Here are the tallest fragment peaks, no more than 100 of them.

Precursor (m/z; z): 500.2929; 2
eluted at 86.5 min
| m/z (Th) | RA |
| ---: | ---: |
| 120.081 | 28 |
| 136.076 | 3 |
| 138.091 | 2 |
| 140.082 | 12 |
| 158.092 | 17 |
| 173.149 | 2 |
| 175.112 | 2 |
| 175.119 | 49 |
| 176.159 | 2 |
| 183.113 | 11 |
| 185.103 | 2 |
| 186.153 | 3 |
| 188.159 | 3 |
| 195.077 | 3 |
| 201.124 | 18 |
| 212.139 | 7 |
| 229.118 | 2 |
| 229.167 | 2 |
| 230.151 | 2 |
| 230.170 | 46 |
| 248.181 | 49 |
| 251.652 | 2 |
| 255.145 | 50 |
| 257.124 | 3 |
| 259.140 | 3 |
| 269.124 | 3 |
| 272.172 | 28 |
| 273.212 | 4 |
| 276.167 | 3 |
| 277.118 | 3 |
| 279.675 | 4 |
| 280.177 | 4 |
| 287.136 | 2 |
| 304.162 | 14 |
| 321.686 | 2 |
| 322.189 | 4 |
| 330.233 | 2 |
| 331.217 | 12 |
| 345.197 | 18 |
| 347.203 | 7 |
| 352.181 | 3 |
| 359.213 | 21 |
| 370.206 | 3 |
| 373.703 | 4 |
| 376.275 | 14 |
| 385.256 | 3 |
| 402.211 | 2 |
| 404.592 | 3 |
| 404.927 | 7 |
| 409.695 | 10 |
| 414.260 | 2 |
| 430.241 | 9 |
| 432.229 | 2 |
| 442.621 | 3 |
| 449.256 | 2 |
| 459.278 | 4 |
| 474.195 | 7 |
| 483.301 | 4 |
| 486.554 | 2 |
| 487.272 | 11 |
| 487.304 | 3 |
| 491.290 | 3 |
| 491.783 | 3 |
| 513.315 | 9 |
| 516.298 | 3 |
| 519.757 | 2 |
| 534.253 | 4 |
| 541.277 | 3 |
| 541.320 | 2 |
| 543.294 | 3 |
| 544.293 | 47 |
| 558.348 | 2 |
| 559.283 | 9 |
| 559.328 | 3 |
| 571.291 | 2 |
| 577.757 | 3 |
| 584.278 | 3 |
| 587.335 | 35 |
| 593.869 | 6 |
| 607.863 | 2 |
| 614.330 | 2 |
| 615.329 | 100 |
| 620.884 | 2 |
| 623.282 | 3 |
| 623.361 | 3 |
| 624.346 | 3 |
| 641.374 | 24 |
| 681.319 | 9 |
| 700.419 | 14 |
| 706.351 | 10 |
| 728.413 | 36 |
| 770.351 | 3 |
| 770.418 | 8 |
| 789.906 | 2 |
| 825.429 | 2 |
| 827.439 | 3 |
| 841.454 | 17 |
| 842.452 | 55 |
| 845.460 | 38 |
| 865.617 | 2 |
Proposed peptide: [TMT6plex]-EQGAIPR (98%)
Modifications: a TMT 6/10/11-plex tag on the N-terminus; Elemental formula: C40[13C]4H75N12[15N]O13; Calculated monoisotopic mass: 998.5712 Da; Precursor mass error: +0.1 ppm; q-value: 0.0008; Source protein: Catenin beta-1 (CTNNB1, P35222); Residues: 529-535; Organism: Homo sapiens; Order not fixed by the main ion series: none
Interpreted peaks: 175.119 (y1 +R); 272.172 (y2 +P); 385.256 (y3 +I); 513.315 (y5 +GA); 641.374 (y6 +Q); 359.213 (b1 +[TMT6plex]-E); 487.272 (b2 +Q); 544.293 (b3 +G); 615.329 (b4 +A); 728.413 (b5 +I); 158.092 (y1-NH3); 255.145 (y2-NH3); 624.346 (y6-NH3); 331.217 (a1); 459.278 (a2); 516.298 (a3); 587.335 (a4); 700.419 (a5); 491.290 (precursor-H2O^2); 491.783 (precursor-NH3^2); 257.124 (internal QGA); 370.206 (internal QGAI); 230.170 (whole tag)

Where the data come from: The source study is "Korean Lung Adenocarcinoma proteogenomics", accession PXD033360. Origin (species): Homo sapiens. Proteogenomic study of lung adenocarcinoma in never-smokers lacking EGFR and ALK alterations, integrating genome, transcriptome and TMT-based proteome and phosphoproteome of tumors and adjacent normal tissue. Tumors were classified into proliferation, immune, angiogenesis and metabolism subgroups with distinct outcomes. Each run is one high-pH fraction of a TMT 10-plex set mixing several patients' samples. The sample: material: lung tissue; clinical group: never-smoker lung adenocarcinoma without EGFR or ALK alteration; extract: tryptic peptides, high-pH reversed-phase fraction, global proteome; fraction: 15. Cleavage enzyme: trypsin. Note that the data were acquired on Q Exactive with HCD fragmentation.